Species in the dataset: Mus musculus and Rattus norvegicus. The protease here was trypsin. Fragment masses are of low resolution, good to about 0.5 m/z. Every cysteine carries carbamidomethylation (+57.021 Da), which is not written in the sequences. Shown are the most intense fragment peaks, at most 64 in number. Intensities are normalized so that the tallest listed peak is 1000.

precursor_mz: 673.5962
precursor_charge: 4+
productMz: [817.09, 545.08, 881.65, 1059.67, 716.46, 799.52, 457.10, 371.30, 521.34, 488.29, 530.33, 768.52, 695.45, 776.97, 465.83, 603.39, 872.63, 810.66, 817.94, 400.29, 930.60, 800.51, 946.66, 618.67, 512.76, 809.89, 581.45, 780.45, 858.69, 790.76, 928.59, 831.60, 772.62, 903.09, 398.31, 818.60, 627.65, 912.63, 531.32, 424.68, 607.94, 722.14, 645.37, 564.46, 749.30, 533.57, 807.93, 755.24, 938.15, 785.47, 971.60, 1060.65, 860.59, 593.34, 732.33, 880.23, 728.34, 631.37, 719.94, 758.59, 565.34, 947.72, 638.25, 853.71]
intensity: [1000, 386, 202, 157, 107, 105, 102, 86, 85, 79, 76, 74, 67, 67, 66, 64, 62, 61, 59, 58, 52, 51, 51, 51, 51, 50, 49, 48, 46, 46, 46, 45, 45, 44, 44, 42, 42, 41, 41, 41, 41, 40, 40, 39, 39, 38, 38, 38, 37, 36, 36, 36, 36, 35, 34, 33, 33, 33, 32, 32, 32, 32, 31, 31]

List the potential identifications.
- AAHLPLLTIEPPSDSSVDLSDRSDR (very strong)

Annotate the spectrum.
  817.09 y15^2+
  545.08 y15^3+
  881.65 y16^2+
  603.39 b6
  716.46 b7
  930.60 b9
  1059.67 b10
  799.52 b8-18
  912.63 b9-18
  457.10 b9-18^2+
  521.34 b10-18^2+
  800.51 b8-18 13C
  1060.65 b10 13C